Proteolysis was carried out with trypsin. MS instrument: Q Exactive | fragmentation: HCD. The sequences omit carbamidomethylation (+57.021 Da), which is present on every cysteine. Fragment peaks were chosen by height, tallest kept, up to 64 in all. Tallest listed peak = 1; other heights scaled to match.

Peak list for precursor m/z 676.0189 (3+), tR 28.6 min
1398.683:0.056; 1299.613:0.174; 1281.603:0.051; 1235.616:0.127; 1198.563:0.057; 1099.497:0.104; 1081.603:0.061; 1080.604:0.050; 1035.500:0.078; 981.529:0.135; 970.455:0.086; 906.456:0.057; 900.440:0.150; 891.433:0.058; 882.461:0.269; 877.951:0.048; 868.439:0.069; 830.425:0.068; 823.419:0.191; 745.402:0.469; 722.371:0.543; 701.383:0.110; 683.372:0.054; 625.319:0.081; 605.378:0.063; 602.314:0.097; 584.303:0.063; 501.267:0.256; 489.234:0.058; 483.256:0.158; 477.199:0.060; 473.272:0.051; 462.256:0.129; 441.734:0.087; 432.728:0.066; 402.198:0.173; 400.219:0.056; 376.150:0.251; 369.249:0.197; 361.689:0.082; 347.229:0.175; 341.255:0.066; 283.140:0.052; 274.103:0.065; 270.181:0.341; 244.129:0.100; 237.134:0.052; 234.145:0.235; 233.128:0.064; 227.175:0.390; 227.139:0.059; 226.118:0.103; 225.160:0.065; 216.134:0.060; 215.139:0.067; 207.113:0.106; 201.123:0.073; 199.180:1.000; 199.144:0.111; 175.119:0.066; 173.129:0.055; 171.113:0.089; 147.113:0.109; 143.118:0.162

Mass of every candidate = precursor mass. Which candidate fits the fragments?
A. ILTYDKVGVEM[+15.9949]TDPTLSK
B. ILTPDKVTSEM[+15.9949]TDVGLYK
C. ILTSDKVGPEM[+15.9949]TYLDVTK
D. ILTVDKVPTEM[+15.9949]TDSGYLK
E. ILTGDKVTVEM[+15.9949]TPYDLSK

E = ILTGDKVTVEM[+15.9949]TPYDLSK. Matched b and y ion counts: 5 for A, 3 for B, 5 for C, 3 for D and 16 for E.

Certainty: almost certain, 99%
Peaks accounted for: 147.113 is y1; 173.129 is int. VT-CO; 199.180 is a2; 201.123 is int. VT; 215.139 is int. LT; 216.134 is y2-H2O; 227.175 is b2; 234.145 is y2; 244.129 is int. DK; 274.103 is int. TGD; 347.229 is y3; 361.689 is y6²⁺; 376.150 is int. PYD; 400.219 is int. GDKV; 402.198 is int. TGDK; 462.256 is y4; 477.199 is int. TVEM[+15.9949]; 489.234 is int. PYDL; 602.314 is b11²⁺; 625.319 is y5; 722.371 is y6; 823.419 is y7; 868.439 is y16-CH4SO²⁺; 891.433 is y16-H2O²⁺; 900.440 is y16²⁺; 906.456 is y8-CH4SO; 970.455 is y8; 1035.500 is y9-CH4SO; 1099.497 is y9; 1198.563 is y10; 1235.616 is y11-CH4SO; 1281.603 is y11-H2O; 1299.613 is y11; 1398.683 is y12